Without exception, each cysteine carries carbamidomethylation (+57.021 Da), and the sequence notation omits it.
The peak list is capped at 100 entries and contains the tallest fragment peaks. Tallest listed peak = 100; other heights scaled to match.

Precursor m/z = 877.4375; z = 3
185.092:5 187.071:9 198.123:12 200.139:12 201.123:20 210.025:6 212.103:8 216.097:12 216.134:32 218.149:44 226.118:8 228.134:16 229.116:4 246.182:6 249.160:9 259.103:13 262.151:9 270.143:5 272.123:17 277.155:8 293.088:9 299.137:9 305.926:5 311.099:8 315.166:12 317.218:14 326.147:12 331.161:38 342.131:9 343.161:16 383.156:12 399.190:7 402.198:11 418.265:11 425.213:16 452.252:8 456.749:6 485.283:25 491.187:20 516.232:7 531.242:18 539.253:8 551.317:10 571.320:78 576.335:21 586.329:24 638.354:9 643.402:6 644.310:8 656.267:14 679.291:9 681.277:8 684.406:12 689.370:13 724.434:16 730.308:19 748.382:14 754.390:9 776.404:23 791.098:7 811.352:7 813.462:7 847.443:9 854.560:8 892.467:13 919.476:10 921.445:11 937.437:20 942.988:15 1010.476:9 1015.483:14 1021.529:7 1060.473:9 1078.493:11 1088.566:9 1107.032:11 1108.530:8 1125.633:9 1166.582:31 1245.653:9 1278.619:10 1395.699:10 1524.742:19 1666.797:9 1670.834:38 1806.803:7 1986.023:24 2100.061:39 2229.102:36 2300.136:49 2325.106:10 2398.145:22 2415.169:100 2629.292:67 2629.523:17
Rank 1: SKDAENTTLYILDRFDGDSATVAK (almost certain, 99%)
Precursor mass error: +1.3 ppm | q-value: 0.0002 | Source protein: Rhodanese domain-containing protein (LOC112287651, A9SUK7) | Residues: 213-236 | Observed mass: 2629.291 Da | Stretches of unproven order: S1-K2, I11-D13, F15-D16, G17-D18, S19-A20, A23-K24
Assigned peaks: y2 218.149; y3 317.218; y4 418.265; y6 576.335; y8 748.382; y10 1010.476; y11 1166.582; y14^2+ 754.390; y15 1670.834; y16^2+ 892.467; y17^2+ 942.988; y18 1986.023; y19 2100.061; y20 2229.102; y21 2300.136; y22 2415.169; b2 216.134; b3 331.161; b4 402.198; b5 531.242; b20^2+ 1107.032; y2-H2O 200.139; y2-NH3 201.123; y22-NH3 2398.145; b2-H2O 198.123; int. DA 187.071; int. NT 216.097; int. LD 229.116; int. LY-CO 249.160; int. LY 277.155; int. KDA 315.166

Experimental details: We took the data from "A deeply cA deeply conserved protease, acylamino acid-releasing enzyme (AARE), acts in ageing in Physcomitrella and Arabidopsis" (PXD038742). Conditions of this sample: organism: Physcomitrella patens. Proteins were proteolysed with trypsin. The instrument was Q Exactive.